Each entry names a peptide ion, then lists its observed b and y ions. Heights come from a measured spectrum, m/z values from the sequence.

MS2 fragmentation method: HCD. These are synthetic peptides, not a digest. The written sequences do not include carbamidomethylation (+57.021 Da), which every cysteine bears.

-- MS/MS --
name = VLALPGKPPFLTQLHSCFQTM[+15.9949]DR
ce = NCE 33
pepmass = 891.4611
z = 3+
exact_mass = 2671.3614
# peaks
175.1190(0.18) (y1)
213.1598(0.71) (b2)
284.1969(1.00) (b3)
290.1459(0.02) (y2)
397.2809(0.05) (b4)
538.2290(0.03) (y4)
813.3560(0.04) (y6)
1090.0248(0.03) (y18(2+))

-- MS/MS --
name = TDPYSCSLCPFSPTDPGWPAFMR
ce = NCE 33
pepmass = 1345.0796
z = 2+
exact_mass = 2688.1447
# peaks
175.1190(0.23) (y1)
217.0819(0.04) (b2)
306.1594(0.05) (y2)
314.1347(0.09) (b3)
453.2278(0.04) (y3)
621.3177(0.39) (y5)
811.2927(0.05) (b7)
961.4713(1.00) (y8)
1274.5986(0.14) (y11)
1361.6307(0.05) (y12)
1605.7518(0.09) (y14)

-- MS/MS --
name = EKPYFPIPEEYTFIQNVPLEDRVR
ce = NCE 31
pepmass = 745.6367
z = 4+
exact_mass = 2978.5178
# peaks
175.1190(0.14) (y1)
215.6479(0.03) (y3(2+))
258.1448(0.10) (b2)
273.1613(0.01) (y4(2+))
355.1976(0.10) (b3)
381.6947(0.12) (b6(2+))
394.2247(0.01) (y6(2+))
430.2885(0.04) (y3)
438.2367(0.04) (b7(2+))
442.7511(0.03) (y7(2+))
492.2853(0.04) (y8(2+))
518.2609(0.05) (b4)
545.3154(0.04) (y4)
549.3067(0.19) (y9(2+))
613.3360(0.25) (y10(2+))
665.3293(0.12) (b5)
669.8781(0.32) (y11(2+))
702.3602(0.18) (y17(3+))
740.0549(0.06) (y18(3+))
743.4122(0.16) (y12(2+))
762.3821(0.04) (b6)
787.4421(0.02) (y6)
793.9361(0.39) (y13(2+))
875.4662(0.38) (b7)
875.4678(0.38) (y14(2+))
884.4948(0.02) (y7)
939.9891(0.29) (y15(2+))
983.5632(0.03) (y8)
1004.5104(0.22) (y16(2+))
1053.0367(1.00) (y17(2+))
1097.6062(0.01) (y9)
1101.5615(0.01) (b9)
1109.5787(0.03) (y18(2+))
1225.6648(0.01) (y10)
1230.6041(0.02) (b10)
1231.6394(0.04) (y20(2+))
1393.6675(0.01) (b11)
1425.7449(0.01) (y23(2+))